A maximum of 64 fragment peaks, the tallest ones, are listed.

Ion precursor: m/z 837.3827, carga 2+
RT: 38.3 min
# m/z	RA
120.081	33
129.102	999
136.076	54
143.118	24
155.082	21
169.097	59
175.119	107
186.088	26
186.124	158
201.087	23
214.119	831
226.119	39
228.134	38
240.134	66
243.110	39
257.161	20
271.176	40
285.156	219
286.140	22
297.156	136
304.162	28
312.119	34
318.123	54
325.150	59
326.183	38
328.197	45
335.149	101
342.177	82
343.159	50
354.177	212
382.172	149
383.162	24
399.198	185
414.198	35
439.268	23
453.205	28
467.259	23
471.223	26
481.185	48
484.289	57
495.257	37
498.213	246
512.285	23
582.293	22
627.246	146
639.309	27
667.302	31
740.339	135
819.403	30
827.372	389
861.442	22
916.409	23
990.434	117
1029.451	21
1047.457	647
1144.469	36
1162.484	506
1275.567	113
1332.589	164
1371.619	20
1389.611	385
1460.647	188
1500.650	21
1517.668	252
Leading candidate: [+57.0215]-VGAGGLDGYSLEYC[+57.0215]R
Reliability: 0.70
Marked peaks:
* 129.102 = a1+
* 136.076 = Y immonium
* 175.119 = y1+
* 186.088 = internal-GAG
* 186.124 = a2+
* 214.119 = b2+
* 228.134 = internal-GGL
* 243.110 = internal-GAGG
* 257.161 = a3+
* 285.156 = b3+
* 286.140 = internal-GLD
* 318.123 = y2-NH3+
* 335.149 = y2+
* 342.177 = b4+
* 343.159 = internal-GGLD
* 399.198 = b5+
* 481.185 = y3-NH3+
* 484.289 = a6+
* 498.213 = y3+
* 512.285 = b6+
* 740.339 = y5+
* 827.372 = y6+
* 916.409 = b10-H2O+
* 990.434 = y7+
* 1029.451 = y8-H2O+
* 1047.457 = y8+
* 1144.469 = y9-H2O+
* 1162.484 = y9+
* 1275.567 = y10+
* 1332.589 = y11+
* 1389.611 = y12+
* 1460.647 = y13+
* 1500.650 = y14-NH3+
* 1517.668 = y14+

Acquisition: Species sampled: Sus scrofa domesticus. Sample conditions: material: decellularized heart extracellular matrix hydrogel. Proteins were digested with trypsin. Acquisition: HCD on Q Exactive HF.